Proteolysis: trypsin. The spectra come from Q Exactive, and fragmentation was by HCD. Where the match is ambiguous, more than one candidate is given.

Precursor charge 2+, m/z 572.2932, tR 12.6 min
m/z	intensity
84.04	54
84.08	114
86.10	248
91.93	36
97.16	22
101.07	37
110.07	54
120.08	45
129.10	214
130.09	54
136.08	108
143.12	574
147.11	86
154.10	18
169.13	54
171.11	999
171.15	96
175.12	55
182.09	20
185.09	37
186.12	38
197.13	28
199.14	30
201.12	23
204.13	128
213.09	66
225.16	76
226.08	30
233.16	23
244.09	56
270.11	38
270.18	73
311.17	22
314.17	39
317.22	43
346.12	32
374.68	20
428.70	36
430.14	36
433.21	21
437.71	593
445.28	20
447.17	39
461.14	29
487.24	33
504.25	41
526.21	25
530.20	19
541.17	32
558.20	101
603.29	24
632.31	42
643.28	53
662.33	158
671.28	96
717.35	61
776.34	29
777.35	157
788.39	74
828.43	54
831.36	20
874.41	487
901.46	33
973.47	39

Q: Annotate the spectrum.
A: 147.11: y1, 204.13: y2, 317.22: y3, 445.28: y4, 662.33: y6, 777.35: y7, 874.41: y8, 437.71: y8++, 973.47: y9, 487.24: y9++, 171.11: b2, 270.18: b3, 129.10: y1-H2O, 130.09: y1-NH3, 186.12: y2-H2O, 428.70: y8-H2O++, 143.12: a2, 169.13: int. VP-CO, 171.15: int. VV-CO, 185.09: int. PD-CO, 197.13: int. VP, 199.14: int. VV, 213.09: int. PD, 270.11: int. PDG, 346.12: int. GC(+57.02)Q, 430.14: int. PDGC(+57.02), 461.14: int. DGC(+57.02)Q, 558.20: int. PDGC(+57.02)Q, 671.28: int. PDGC(+57.02)QI, 84.04: imm. Q-NH3, 84.08: imm. K-NH3, 86.10: imm. L/I, 101.07: imm. Q

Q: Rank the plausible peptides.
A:
1) AVVPDGC(+57.02)QIGK, very high